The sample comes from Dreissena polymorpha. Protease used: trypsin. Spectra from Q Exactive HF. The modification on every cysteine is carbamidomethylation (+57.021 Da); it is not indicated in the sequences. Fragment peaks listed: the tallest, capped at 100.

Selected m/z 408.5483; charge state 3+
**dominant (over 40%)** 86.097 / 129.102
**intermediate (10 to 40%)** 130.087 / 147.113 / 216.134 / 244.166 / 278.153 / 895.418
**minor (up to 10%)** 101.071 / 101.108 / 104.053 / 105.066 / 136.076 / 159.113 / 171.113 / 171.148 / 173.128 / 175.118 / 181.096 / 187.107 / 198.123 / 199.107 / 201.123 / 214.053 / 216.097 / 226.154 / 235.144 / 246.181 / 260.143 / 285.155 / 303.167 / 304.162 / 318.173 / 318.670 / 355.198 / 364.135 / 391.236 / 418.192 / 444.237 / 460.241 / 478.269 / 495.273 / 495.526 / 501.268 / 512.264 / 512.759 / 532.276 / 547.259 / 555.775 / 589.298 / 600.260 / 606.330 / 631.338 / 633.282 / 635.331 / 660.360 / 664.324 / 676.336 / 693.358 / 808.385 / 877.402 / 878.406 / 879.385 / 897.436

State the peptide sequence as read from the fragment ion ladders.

The precursor sits at m/z 408.5483 with charge 3+, so the neutral mass is 1222.623 Da.

Series: y; read from: C-terminus; start: water plus a proton (19.018):
y1 147.113: +128.095 = K
y2 278.153: +131.040 = M
y3 391.236: +113.083 = L/I
y4 478.269: +87.033 = S
y5 606.330: +128.061 = Q
y6 693.358: +87.028 = S
y7 808.385: +115.027 = D
y8 895.418: +87.033 = S
Spacing between the final y ion and MH+: 328.21 = a gap of unknown composition

Result: (328.21 Da)SDSQSLMK, incomplete where a mass is shown. Read L as L or I.

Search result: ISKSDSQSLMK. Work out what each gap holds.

Gap 328.21 -> ISK (328.211)
Calculated mass 1222.623 Da; observed 1222.623 Da.

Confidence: high
Ions assigned:
129.102 y1-H2O
86.097 imm L/I
147.113 y1
895.418 y8
130.087 y1-NH3
216.134 internal SK
278.153 y2
478.269 y4
173.128 a2
104.053 imm M
198.123 internal SK-H2O
201.123 b2
808.385 y7
418.192 internal SKSD
693.358 y6
391.236 y3
216.097 internal SQ
101.071 imm Q
589.298 y5-NH3
877.402 y8-H2O
260.143 y2-H2O
303.167 internal SKS
555.775 y10^2+
512.264 y9^2+
101.108 imm K
676.336 y6-NH3
606.330 y5
285.155 internal SKS-H2O
547.259 y10-NH3^2+